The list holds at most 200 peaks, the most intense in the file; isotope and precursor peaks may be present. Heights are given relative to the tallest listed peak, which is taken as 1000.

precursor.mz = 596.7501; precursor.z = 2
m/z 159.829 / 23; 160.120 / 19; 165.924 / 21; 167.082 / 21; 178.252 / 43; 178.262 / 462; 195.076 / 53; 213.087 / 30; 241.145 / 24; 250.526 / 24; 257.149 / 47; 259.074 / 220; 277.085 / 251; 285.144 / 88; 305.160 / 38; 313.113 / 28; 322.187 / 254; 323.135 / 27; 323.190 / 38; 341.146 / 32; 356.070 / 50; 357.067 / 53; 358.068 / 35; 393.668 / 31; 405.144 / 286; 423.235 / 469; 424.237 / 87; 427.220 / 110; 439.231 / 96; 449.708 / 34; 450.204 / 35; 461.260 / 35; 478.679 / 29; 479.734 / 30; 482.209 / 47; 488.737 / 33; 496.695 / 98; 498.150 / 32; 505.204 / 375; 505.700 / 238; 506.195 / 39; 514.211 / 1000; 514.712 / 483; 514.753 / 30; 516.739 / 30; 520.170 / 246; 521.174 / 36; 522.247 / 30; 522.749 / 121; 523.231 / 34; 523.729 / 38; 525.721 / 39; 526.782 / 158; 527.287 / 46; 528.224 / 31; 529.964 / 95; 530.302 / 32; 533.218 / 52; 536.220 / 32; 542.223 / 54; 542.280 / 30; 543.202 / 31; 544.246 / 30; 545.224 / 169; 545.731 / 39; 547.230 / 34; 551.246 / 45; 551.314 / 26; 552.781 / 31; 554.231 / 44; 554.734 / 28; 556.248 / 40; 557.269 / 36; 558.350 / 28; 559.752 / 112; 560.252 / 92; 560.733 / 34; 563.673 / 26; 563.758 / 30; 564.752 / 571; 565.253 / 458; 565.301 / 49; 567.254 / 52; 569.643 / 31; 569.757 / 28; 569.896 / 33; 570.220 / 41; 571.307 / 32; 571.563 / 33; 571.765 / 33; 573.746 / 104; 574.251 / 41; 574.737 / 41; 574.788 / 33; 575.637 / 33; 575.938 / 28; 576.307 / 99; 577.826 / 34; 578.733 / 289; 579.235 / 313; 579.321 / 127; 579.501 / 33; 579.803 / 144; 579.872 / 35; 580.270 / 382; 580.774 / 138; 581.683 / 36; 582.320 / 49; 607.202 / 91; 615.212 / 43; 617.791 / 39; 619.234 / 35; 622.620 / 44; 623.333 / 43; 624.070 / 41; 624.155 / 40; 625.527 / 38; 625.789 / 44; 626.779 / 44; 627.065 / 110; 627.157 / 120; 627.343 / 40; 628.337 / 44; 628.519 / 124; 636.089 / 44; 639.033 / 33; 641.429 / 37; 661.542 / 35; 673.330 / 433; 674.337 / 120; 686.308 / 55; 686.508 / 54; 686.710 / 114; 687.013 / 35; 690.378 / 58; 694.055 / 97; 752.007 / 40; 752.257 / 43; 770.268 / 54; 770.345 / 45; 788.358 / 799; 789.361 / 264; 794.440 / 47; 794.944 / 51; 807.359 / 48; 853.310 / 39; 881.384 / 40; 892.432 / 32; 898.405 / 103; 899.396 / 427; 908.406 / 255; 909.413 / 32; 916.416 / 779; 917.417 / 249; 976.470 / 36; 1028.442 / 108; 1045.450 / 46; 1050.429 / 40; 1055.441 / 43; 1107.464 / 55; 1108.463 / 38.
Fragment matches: 213.087 is b(2)-CH4SO | 259.074 is b(2)-H2O | 277.085 is b(2) | 305.160 is y(2)-NH3 | 322.187 is y(2) | 323.190 is y(2)+i | 341.146 is b(3)-CH4SO | 405.144 is b(3) | 423.235 is y(3) | 424.237 is y(3)+i | 449.708 is y(7)-H2O²⁺ | 505.204 is b(8)-H2O²⁺ | 514.211 is b(8)²⁺ | 514.712 is b(8)²⁺+i | 520.170 is b(4) | 521.174 is b(4)+i | 523.231 is y(8)²⁺ | 523.729 is y(8)²⁺+i | 543.202 is b(5)-CH4SO | 564.752 is precursor-CH4SO²⁺ | 565.253 is precursor-CH4SO²⁺+i | 607.202 is b(5) | 673.330 is y(5) | 674.337 is y(5)+i | 752.257 is b(6)-H2O | 770.268 is b(6) | 770.345 is y(6)-H2O | 788.358 is y(6) | 789.361 is y(6)+i | 853.310 is b(7)-H2O | 898.405 is y(7)-H2O | 899.396 is y(7)-NH3 | 916.416 is y(7) | 917.417 is y(7)+i | 1045.450 is y(8)
Proposed peptides:
  M[+15.9949]EQDSYTRF 99%
Modified residues: oxidation on M1; Chemical formula: C50H73N13O19S; Monoisotopic mass: 1191.4866 Da; Precursor error: -0.8 ppm; Bonds covered: 8 of 8; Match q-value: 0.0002; Protein: Regulator of G-protein signaling 18 (RGS18, Q9NS28); Protein positions: 184-192; Organism: Homo sapiens; Precursor neutral mass: 1191.486 Da; Order taken from the database: none

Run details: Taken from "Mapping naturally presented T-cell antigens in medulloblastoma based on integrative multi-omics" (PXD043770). The sample derives from Homo sapiens. The sample: material: brain tumor tissue; clinical group: medulloblastoma; extract: HLA class I immunoprecipitation (W6/32). Digestion protocol: none (no protease). Acquisition: CID on Orbitrap Fusion Lumos.